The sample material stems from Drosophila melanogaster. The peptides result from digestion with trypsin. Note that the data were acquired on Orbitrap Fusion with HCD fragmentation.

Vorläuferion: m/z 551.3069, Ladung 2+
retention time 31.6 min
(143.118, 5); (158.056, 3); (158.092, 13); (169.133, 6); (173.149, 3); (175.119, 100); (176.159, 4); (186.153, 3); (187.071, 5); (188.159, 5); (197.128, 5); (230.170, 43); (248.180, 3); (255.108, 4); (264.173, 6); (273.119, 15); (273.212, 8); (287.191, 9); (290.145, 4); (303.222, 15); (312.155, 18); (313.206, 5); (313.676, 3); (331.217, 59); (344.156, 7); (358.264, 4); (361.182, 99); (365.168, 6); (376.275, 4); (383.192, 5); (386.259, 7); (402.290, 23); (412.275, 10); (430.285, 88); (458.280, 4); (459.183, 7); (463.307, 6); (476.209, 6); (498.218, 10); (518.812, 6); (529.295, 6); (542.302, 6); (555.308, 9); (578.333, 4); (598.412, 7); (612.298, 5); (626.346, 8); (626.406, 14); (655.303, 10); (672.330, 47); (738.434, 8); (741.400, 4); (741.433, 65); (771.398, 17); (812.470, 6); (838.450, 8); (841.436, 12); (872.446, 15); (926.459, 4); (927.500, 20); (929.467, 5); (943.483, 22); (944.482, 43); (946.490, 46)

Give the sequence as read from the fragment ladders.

Precursor record: m/z 551.3069 | charge 2+ | neutral mass 1100.599 Da.

The y-ion series, read from the C-terminus, with a start of 19.018 (water plus a proton):
y1 175.119: +156.101 = R
y2 290.145: +115.026 = D
y3 361.182: +71.037 = A
y4 476.209: +115.027 = D
y6 672.330: +196.121 = a gap that may be P + V (this step gives no order)
y7 771.398: +99.068 = V
Taking the last y ion from MH+ leaves 330.21 = T with the terminal +229.16

Take a proton (1.007) as the start and read the b series from the N-terminus:
b1 331.217: +330.210 = T with the terminal +229.16
b2 430.285: +99.068 = V
b4 626.406: +196.121 = a gap that may be P + V (this step gives no order)
b5 741.433: +115.027 = D
b6 812.470: +71.037 = A
b7 927.500: +115.030 = D
The last b ion falls 156.10 short of MH+ minus water, which corresponds to R

Putting the steps together: (tmt)-TV[196.121 Da]DADR. This is not a full sequence.

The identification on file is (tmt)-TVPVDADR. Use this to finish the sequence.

The gap of 196.121 is PV, calculated 196.121.
Total: 1100.603 Da calculated, 1100.599 Da from the precursor.

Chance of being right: 99%
Fragment annotation: 175.119 = y1, 290.145 = y2, 361.182 = y3, 476.209 = y4, 672.330 = y6, 771.398 = y7, 331.217 = b1, 430.285 = b2, 626.406 = b4, 741.433 = b5, 812.470 = b6, 927.500 = b7, 158.092 = y1-NH3, 273.119 = y2-NH3, 344.156 = y3-NH3, 459.183 = y4-NH3, 655.303 = y6-NH3, 412.275 = b2-H2O, 303.222 = a1, 402.290 = a2, 598.412 = a4, 542.302 = prec-H2O^2, 169.133 = internal VP-CO, 187.071 = internal DA, 197.128 = internal VP, 312.155 = internal PVD, 383.192 = internal PVDA, 498.218 = internal PVDAD, 230.170 = intact tag